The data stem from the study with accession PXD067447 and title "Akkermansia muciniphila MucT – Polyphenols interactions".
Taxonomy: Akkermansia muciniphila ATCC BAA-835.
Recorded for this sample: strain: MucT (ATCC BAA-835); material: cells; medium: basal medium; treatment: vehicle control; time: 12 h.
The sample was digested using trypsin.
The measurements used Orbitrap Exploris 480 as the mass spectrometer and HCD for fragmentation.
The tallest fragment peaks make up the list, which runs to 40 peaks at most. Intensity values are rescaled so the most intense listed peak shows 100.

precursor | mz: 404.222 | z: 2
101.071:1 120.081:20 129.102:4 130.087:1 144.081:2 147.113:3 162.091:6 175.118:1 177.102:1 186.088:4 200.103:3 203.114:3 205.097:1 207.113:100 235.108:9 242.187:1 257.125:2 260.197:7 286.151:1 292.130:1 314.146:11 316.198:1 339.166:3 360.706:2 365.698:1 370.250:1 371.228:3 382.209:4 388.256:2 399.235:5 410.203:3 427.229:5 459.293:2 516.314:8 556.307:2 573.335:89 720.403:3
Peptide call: SFGGAQLK
Chance of being right: 99%
Modified residues: none
Elemental formula: C36H58N10O11
Calculated monoisotopic mass: 806.4287 Da
Precursor neutral mass: 806.429 Da
Order taken from the database: none
Fragment ions: 147.113 y1 | 260.197 y2 | 388.256 y3 | 459.293 y4 | 516.314 y5 | 573.335 y6 | 720.403 y7 | 360.706 y7++ | 235.108 b2 | 292.130 b3 | 129.102 y1-H2O | 130.087 y1-NH3 | 242.187 y2-H2O | 371.228 y3-NH3 | 556.307 y6-NH3 | 207.113 a2 | 177.102 internal FG-CO | 186.088 internal GGA | 200.103 internal AQ | 205.097 internal FG | 257.125 internal GAQ | 314.146 internal GGAQ | 101.071 immonium Q | 120.081 immonium F